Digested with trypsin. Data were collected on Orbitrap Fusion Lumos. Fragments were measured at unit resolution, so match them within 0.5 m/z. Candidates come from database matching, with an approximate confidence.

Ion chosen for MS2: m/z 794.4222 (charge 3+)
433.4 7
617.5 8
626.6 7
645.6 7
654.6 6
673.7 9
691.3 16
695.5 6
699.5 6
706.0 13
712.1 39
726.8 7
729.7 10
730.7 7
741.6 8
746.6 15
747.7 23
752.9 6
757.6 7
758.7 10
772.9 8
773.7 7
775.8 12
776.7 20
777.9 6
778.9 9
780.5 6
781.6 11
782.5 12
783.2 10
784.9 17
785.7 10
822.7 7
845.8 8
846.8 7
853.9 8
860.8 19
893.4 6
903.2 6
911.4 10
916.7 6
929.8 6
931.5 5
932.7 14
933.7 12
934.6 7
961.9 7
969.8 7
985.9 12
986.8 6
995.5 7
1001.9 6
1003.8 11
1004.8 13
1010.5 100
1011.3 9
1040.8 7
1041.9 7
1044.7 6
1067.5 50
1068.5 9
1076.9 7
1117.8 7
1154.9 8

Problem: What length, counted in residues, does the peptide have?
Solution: It has 21 residues.

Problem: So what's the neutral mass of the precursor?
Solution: 2380.245 Da, where the mass equals 3 times (m/z − 1.00728).

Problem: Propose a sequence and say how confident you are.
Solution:
  TFNPTTLLLENPTTIVQDAHR, near certain

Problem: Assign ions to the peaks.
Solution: y18(2+) (1010.5); y19(2+) (1067.5); y19(3+) (712.1); y13(2+) (747.7); y15(2+) (860.8); y12(2+) (691.3); y16(2+) (911.4); y11-H2O(2+) (617.5)